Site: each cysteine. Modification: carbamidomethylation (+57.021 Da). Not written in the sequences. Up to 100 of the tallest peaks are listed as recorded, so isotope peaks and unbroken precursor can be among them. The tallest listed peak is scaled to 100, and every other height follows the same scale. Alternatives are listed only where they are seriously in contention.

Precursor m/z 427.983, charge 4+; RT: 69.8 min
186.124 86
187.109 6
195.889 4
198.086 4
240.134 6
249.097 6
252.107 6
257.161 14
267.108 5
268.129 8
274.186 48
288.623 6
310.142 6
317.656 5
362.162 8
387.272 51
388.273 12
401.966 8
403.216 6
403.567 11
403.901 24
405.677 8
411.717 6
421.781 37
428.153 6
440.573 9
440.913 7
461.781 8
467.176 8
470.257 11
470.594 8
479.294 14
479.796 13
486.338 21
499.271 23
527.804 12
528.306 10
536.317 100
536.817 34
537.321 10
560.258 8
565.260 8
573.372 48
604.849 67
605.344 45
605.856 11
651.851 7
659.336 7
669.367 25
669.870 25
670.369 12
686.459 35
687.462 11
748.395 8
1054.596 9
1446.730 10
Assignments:
a2 186.124
int VS 187.109
int EH-H2O 249.097
int HN 252.107
y2-NH3 257.161
int EH 267.108
y2 274.186
y3 387.272
y3 13C 388.273
y10+++ 403.567
y7++ 421.781
y12+++ 470.257
y12+++ 13C 470.594
y8++ 479.294
y8++ 13C 479.796
y4 486.338
y13+++ 499.271
y9-NH3++ 527.804
y9-NH3++ 13C 528.306
y9++ 536.317
y9++ 13C 536.817
y9++ 13C2 537.321
b10-NH3++ 560.258
y5 573.372
y10++ 604.849
y11++ 669.367
y11++ 13C 669.870
y11++ 13C2 670.369
y6 686.459
y6 13C 687.462
y13++ 748.395
y9-NH3 1054.596
Ranked matches:
#1 NVSAEHNDRISVIVR [confident]
Intensity explained: 78%; Source protein: C2 domain-containing protein (LMXM_14_1440, E9APZ2); Position in protein: 111-125; Organism: Leishmania mexicana; Precursor neutral mass: 1707.903 Da

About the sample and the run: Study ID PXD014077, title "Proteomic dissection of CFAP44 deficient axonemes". Organism(s): Leishmania mexicana MHOM/GT/2001/U1103. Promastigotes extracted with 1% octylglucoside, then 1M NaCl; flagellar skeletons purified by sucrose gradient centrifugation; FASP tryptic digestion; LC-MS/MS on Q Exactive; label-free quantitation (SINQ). Sample details: strain: MHOM/GT/2001/U1103 Cas9 T7; material: flagellar skeletons (axonemes) of promastigotes; genotype: parental (Cas9 T7); extract: detergent- and salt-insoluble flagellar skeleton fraction. The proteins had been digested by trypsin. Measured on Q Exactive (HCD).